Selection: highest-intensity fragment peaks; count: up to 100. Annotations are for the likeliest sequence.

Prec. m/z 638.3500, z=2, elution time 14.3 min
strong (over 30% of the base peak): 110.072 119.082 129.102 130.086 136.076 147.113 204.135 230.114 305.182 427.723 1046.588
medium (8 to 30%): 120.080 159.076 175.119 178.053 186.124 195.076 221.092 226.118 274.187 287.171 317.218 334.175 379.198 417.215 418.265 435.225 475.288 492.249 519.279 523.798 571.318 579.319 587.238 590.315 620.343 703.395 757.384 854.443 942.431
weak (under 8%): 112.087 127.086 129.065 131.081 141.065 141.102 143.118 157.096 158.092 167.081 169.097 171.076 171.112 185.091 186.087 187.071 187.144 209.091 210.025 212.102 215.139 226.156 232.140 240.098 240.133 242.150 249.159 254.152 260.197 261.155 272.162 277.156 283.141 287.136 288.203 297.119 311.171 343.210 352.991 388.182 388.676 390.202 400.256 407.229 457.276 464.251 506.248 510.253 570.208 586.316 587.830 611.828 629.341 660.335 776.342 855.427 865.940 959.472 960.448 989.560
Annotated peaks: 147.113 -> y_1 +K | 260.197 -> y_2 +L | 317.218 -> y_3 +G | 519.279 -> y_5 +SD | 590.315 -> y_6 +A | 703.395 -> y_7 +I | 989.560 -> y_9 +TK(+57.02) | 1046.588 -> y_10 +G | 523.798 -> y_10++ | 587.830 -> y_11++ +Q | 230.114 -> b_2 +TQ | 287.136 -> b_3 +G | 388.182 -> b_4 +T | 959.472 -> b_9 | 129.102 -> y_1-H2O | 130.086 -> y_1-NH3 | 579.319 -> y_11-NH3++ | 212.102 -> b_2-H2O | 629.341 -> precursor-H2O++ | 254.152 -> internal-IAS-H2O | 272.162 -> internal-IAS | 400.256 -> internal-TK(+57.02)I | 457.276 -> internal-GTK(+57.02)I
Candidates:
1) TQGTK(+57.02)IASDGLK	90%
Modifications: carbamidomethylation on K5
Elemental formula: C53H94N16O20
Precursor mass error: +1.9 ppm
Cleavages seen: 10 of 11
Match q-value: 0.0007
Source protein: Small ribosomal subunit protein eS1 (RPS3A, P61247)
Position in protein: 52-63
Species: Homo sapiens
Observed mass: 1274.685 Da
Order taken from the database: S8-D9

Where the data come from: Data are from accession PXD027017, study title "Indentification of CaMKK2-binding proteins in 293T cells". Organism of origin: Homo sapiens. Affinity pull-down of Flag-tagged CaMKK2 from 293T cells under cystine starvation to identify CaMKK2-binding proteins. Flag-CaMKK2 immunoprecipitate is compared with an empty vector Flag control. The sample: strain: HEK293T; material: cells; genotype: Flag empty vector; treatment: pull-down control (Flag empty vector); extract: anti-Flag immunoprecipitate. Protease used: trypsin. Recorded with HCD fragmentation (instrument: Q Exactive).